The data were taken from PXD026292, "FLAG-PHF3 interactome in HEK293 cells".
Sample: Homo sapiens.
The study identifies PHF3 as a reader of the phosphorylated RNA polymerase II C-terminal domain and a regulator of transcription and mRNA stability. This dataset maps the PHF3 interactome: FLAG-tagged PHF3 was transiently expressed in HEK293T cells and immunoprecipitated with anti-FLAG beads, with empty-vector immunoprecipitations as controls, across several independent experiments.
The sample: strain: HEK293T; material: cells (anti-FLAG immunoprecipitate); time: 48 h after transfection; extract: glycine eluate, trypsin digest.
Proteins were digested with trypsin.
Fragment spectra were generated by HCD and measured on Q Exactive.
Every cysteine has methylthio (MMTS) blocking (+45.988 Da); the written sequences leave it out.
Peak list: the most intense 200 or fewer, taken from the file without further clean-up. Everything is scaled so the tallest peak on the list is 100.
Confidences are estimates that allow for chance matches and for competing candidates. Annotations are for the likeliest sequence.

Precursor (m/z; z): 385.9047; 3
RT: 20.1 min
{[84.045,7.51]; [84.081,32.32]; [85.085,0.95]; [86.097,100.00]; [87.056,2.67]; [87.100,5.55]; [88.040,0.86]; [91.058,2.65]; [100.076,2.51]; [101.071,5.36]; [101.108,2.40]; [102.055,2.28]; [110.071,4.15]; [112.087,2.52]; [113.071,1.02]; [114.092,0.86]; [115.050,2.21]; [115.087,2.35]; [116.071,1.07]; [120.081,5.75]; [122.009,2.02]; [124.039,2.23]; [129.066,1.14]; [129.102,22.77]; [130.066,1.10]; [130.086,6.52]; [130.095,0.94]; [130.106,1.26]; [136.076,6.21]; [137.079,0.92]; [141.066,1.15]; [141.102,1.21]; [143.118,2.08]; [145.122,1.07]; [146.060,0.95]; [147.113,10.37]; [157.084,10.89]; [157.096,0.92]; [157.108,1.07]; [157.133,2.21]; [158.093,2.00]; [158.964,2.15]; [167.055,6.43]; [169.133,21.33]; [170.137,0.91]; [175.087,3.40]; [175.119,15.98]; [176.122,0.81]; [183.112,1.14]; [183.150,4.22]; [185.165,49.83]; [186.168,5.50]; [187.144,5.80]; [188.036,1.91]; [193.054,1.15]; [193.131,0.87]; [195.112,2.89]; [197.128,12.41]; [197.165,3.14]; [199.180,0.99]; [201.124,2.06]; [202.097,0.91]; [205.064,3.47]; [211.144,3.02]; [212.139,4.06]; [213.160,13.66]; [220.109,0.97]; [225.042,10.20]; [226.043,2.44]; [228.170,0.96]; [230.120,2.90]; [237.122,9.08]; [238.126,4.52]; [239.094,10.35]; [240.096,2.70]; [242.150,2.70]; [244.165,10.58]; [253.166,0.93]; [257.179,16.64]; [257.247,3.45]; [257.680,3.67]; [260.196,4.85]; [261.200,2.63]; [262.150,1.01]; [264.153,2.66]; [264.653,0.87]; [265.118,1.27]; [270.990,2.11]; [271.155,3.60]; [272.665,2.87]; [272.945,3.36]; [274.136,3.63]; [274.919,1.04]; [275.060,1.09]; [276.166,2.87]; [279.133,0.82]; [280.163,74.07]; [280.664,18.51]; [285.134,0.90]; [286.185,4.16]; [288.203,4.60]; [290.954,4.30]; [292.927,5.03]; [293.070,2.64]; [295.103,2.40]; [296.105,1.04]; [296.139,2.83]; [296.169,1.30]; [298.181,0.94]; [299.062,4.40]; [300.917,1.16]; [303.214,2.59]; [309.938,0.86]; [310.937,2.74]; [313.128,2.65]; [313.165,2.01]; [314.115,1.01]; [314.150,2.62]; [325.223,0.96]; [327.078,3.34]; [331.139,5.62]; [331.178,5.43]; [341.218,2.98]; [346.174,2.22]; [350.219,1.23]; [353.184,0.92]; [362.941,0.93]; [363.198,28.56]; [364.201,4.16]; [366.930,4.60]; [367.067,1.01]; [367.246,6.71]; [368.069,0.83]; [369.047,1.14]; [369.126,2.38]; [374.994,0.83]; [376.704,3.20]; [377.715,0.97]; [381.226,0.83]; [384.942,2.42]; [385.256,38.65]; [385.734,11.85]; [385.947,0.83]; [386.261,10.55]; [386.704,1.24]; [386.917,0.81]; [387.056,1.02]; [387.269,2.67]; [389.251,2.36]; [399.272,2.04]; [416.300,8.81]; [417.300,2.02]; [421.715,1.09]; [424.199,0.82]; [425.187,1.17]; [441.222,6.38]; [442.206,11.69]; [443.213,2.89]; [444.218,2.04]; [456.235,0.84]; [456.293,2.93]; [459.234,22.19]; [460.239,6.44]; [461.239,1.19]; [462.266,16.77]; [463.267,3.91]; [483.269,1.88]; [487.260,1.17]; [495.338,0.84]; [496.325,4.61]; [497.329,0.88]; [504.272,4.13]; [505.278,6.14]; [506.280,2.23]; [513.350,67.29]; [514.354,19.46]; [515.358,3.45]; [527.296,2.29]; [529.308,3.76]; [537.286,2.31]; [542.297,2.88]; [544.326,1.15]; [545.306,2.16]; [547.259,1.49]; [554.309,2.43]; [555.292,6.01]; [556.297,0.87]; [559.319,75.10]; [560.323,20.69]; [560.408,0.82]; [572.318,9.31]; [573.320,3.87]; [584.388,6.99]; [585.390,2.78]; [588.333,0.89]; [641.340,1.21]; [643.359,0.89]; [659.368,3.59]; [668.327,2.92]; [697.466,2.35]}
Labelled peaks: 84.045 Q-NH3 immonium, 84.081 K-NH3 immonium, 85.085 K-NH3 immonium M+1, 86.097 L/I immonium, 87.100 L/I immonium M+1, 101.071 Q immonium, 101.108 a1, 112.087 R-NH3 immonium, 129.102 y1-H2O, 130.086 y1-NH3, 147.113 y1, 157.084 b2-H2O²⁺, 230.120 b3²⁺, 257.179 y4²⁺, 257.680 y4²⁺ M+1, 286.185 y2-NH3, 303.214 y2, 313.165 b2-H2O, 314.150 b2-NH3, 331.178 b2, 367.246 int. PLR, 399.272 y3-NH3, 416.300 y3, 417.300 y3 M+1, 441.222 b3-H2O, 442.206 b3-NH3, 443.213 b3-NH3 M+1, 459.234 b3, 460.239 b3 M+1, 461.239 b3 M+2, 495.338 y4-H2O, 496.325 y4-NH3, 497.329 y4-NH3 M+1, 513.350 y4, 514.354 y4 M+1, 515.358 y4 M+2, 544.326 a4, 554.309 b4-H2O, 555.292 b4-NH3, 556.297 b4-NH3 M+1, 572.318 b4, 573.320 b4 M+1, 584.388 y5, 585.390 y5 M+1, 643.359 b5, 697.466 y6
ID: KW(ox)QLAPLRK [favoured, 75%]